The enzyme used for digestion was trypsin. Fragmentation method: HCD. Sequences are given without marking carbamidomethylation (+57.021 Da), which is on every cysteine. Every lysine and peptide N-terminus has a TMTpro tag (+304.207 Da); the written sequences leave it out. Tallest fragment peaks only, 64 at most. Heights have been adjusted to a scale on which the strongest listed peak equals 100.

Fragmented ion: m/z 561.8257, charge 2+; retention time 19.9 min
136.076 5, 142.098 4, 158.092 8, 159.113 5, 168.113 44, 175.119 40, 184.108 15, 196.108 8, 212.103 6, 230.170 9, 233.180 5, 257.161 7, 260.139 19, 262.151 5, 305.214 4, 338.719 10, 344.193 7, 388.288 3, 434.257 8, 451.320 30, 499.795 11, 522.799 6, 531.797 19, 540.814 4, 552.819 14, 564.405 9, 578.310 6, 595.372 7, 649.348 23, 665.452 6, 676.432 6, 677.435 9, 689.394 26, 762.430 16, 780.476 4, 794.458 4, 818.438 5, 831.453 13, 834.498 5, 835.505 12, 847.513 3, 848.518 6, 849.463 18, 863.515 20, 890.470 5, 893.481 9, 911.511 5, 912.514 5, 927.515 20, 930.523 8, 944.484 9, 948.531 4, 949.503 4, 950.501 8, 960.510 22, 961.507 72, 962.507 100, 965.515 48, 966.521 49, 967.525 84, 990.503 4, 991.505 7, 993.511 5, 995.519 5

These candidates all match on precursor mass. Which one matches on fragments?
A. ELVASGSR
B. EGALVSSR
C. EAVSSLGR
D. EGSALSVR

Candidate D, EGSALSVR. Matched b and y ion counts: 5 for A, 5 for B, 4 for C and 8 for D.

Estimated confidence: firm, 99%
Marked peaks: [(175.12, "y1 +R"), (689.39, "y7"), (434.26, "b1 +E"), (578.31, "b3 +GS"), (649.35, "b4 +A"), (762.43, "b5 +L"), (849.46, "b6 +S"), (948.53, "b7 +V"), (158.09, "y1-NH3"), (257.16, "y2-NH3"), (344.19, "y3-NH3"), (831.45, "b6-H2O"), (930.52, "b7-H2O"), (552.82, "p-H2O++"), (305.21, "whole tag")]